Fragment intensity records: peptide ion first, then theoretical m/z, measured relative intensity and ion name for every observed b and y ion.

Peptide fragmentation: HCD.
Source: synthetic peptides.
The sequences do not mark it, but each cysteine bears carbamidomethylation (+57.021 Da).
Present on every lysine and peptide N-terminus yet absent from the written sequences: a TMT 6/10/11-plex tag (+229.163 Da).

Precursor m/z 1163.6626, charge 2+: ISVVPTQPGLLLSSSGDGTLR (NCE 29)
(175.12, 4) (y1)
(343.25, 19) (b1)
(430.29, 14) (b2)
(446.27, 37) (y4)
(529.35, 44) (b3)
(618.32, 1) (y6)
(628.42, 100) (b4)
(705.35, 2) (y7)
(792.38, 2) (y8)
(826.52, 4) (b6)
(849.95, 4) (y17++)
(879.42, 5) (y9)
(899.49, 2) (y18++)
(954.58, 19) (b7)
(992.50, 4) (y10)
(1105.58, 5) (y11)
(1218.67, 1) (y12)
(1221.74, 2) (b10)
(1275.69, 2) (y13)
(1334.82, 3) (b11)
(1372.74, 33) (y14)
(1447.91, 3) (b12)
(1500.80, 3) (y15)
(1534.94, 1) (b13)
(1601.85, 4) (y16)
(1698.90, 79) (y17)
(1797.97, 14) (y18)
(1881.05, 8) (b17)
(1897.04, 3) (y19)
(1984.07, 10) (y20)

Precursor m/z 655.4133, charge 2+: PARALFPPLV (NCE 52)
(118.09, 6) (y1)
(231.17, 68) (y2)
(327.22, 9) (b1)
(328.22, 71) (y3)
(369.74, 71) (b5++)
(398.26, 100) (b2)
(425.28, 71) (y4)
(443.28, 41) (b6++)
(491.81, 24) (b7++)
(492.31, 18) (y9++)
(554.36, 85) (b3)
(625.40, 44) (b4)
(685.43, 15) (y6)
(738.48, 53) (b5)
(885.55, 24) (b6)

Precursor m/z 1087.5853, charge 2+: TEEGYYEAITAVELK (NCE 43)
(331.22, 49) (b1)
(376.28, 90) (y1)
(460.26, 70) (b2)
(489.36, 58) (y2)
(589.30, 66) (b3)
(618.40, 40) (y3)
(646.32, 91) (b4)
(717.47, 19) (y4)
(788.51, 12) (y5)
(809.39, 100) (b5)
(889.56, 16) (y6)
(972.45, 52) (b6)
(1002.64, 5) (y7)
(1101.49, 76) (b7)
(1172.53, 58) (b8)
(1285.61, 11) (b9)
(1386.66, 6) (b10)
(1457.70, 4) (b11)

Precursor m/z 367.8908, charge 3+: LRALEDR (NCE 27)
(175.12, 66) (y1)
(250.18, 23) (b2++)
(266.64, 4) (y4++)
(285.70, 4) (b3++)
(290.15, 32) (y2)
(342.24, 8) (b4++)
(343.25, 9) (b1)
(380.21, 2) (y6++)
(406.76, 38) (b5++)
(419.19, 40) (y3)
(464.28, 100) (b6++)
(532.27, 13) (y4)
(603.31, 12) (y5)

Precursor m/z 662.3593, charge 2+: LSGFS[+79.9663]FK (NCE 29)
(343.25, 87) (b1)
(376.28, 48) (y1)
(430.29, 26) (b2)
(487.31, 12) (b3)
(523.34, 100) (y2)
(634.38, 73) (b4)
(690.34, 8) (y3)
(801.37, 6) (b5)
(894.43, 5) (y5)
(981.46, 13) (y6)

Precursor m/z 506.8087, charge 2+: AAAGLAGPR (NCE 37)
(175.12, 72) (y1)
(272.17, 16) (y2)
(301.21, 30) (b1)
(372.24, 27) (b2)
(443.28, 17) (b3)
(500.30, 73) (b4)
(570.34, 15) (y6)
(613.39, 100) (b5)
(641.37, 24) (y7)
(684.42, 68) (b6)
(712.41, 58) (y8)
(741.45, 69) (b7)

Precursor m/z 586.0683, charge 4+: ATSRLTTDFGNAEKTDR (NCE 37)
(175.12, 87) (y1)
(290.15, 4) (y2)
(301.21, 6) (b1)
(323.20, 24) (b4++)
(374.73, 19) (y4++)
(379.74, 3) (b5++)
(391.19, 4) (y3)
(402.26, 9) (b2)
(430.26, 3) (b6++)
(439.25, 3) (y5++)
(474.77, 6) (y6++)
(480.79, 4) (b7++)
(489.29, 8) (b3)
(531.79, 5) (y7++)
(538.30, 100) (b8++)
(560.30, 19) (y8++)
(611.84, 9) (b9++)
(618.33, 2) (y14+++)
(633.84, 61) (y9++)
(640.35, 13) (b10++)
(647.34, 1) (y15+++)
(651.03, 9) (b14+++)
(681.02, 3) (y16+++)
(684.71, 3) (b15+++)
(691.35, 14) (y10++)
(697.37, 16) (b11++)
(723.05, 47) (b16+++)
(732.89, 5) (b12++)
(741.87, 13) (y11++)
(792.40, 10) (y12++)
(797.41, 5) (b13++)
(848.94, 5) (y13++)

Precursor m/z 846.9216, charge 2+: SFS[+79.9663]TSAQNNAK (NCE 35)
(317.20, 72) (b1)
(376.28, 100) (y1)
(447.31, 49) (y2)
(464.27, 43) (b2)
(561.36, 38) (y3)
(675.40, 46) (y4)
(803.46, 30) (y5)
(874.49, 29) (y6)
(961.53, 32) (y7)
(1062.57, 30) (y8)

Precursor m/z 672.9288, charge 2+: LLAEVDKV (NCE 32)
(343.25, 70) (b1)
(456.34, 45) (b2)
(475.34, 100) (y2)
(527.38, 24) (b3)
(590.37, 19) (y3)
(614.39, 36) (b7++)
(656.42, 34) (b4)
(689.44, 26) (y4)
(755.49, 14) (b5)
(818.48, 19) (y5)
(870.51, 56) (b6)
(889.52, 35) (y6)
(1002.60, 38) (y7)